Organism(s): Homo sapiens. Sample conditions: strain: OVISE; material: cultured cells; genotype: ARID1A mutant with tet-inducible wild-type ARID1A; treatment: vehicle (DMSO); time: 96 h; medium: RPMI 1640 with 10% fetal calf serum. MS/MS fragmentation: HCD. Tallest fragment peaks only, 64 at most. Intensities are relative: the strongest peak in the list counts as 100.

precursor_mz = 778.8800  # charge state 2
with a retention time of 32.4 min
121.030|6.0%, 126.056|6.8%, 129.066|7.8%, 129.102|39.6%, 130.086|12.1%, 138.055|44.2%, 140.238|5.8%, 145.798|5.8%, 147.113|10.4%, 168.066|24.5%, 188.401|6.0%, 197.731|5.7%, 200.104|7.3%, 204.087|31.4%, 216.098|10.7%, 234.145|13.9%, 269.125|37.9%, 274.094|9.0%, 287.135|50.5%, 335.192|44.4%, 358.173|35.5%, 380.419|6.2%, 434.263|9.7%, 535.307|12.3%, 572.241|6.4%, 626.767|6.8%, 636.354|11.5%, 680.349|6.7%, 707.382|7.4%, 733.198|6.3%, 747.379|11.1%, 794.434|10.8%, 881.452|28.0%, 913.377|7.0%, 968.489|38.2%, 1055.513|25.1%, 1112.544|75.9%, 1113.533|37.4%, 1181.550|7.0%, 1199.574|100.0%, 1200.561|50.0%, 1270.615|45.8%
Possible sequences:
1) ASQASGSSSSATTVTSK 99%
PTMs: none
Elemental formula: C60H105N19O29
Error: +8.3 ppm
Protein: Lysine-specific demethylase 3B (KDM3B, Q7LBC6)
Position in protein: 653-669
Protein's organism: Homo sapiens
Observed mass: 1555.745 Da
Annotated peaks: y_1+ = 147.113, y_2+ = 234.145, y_3+ = 335.192, y_4+ = 434.263, y_5+ = 535.307, y_6+ = 636.354, y_7+ = 707.382, y_8+ = 794.434, y_9+ = 881.452, y_10+ = 968.489, y_11+ = 1055.513, y_12+ = 1112.544, y_13+ = 1199.574, y_14+ = 1270.615, b_3+ = 287.135, b_4+ = 358.173, y_1-H2O+ = 129.102, y_1-NH3+ = 130.086, y_13-H2O+ = 1181.550, b_3-H2O+ = 269.125, b_7-NH3+ = 572.241, internal QA = 200.104, internal SQ = 216.098